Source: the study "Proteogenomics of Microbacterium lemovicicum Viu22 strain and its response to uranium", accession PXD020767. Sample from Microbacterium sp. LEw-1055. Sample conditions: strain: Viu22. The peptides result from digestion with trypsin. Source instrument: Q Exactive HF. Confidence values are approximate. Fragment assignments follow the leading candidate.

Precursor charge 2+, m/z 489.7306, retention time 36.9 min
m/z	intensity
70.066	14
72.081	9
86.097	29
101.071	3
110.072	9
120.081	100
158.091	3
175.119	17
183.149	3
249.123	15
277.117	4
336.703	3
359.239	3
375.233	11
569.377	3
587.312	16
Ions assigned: 175.119 -> y1 +R | 375.233 -> y3 +SI | 587.312 -> y5 +PD | 277.117 -> b2 +FE | 158.091 -> y1-NH3 | 249.123 -> a2 | 70.066 -> Imm-P | 86.097 -> Imm-L/I | 120.081 -> Imm-F
Candidate: FEDPDSIR - 0.98
PTMs: none; Calculated monoisotopic mass: 977.4454 Da; Precursor mass error: +1.2 ppm; Share of listed intensity explained: 86%; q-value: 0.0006; Measured neutral mass: 977.447 Da; Stretches of unproven order: F1-E2, P4-D5, S6-I7